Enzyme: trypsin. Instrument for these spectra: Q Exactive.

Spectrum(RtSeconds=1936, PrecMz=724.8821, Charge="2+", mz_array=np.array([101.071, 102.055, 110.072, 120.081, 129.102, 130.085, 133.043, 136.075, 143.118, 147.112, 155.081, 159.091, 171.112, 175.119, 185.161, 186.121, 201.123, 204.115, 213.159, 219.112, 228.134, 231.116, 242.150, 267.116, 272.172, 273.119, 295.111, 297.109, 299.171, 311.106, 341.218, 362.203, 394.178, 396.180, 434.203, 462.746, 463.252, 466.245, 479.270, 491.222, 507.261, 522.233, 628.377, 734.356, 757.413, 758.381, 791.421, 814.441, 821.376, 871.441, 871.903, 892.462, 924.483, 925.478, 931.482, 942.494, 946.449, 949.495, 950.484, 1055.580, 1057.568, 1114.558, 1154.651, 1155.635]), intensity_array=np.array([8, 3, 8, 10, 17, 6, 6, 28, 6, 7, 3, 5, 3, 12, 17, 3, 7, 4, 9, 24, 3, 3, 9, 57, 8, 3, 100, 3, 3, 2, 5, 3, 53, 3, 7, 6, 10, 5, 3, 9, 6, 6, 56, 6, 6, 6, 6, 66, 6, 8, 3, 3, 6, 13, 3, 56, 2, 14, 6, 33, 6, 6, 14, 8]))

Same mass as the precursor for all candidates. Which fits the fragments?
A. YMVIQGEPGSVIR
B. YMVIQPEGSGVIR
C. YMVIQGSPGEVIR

Option A, YMVIQGEPGSVIR. Matched b and y ion counts: 11 for A, 8 for B and 9 for C.

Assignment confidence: firm
Identified fragments: y1 175.119; y6 628.377; y7 757.413; y8 814.441; y9 942.494; y10 1055.580; y11 1154.651; b2 295.111; b3 394.178; b4 507.261; b7 821.376; y9-18 924.483; y9-17 925.478; y9-18^2 462.746; a2 267.116; a4 479.270; PG internal 155.081; VI internal 213.159; MV internal 231.116; IQ internal 242.150; IQG internal 299.171; VIQ internal 341.218; Imm-Q 101.071; Imm-E 102.055; Imm-Y 136.075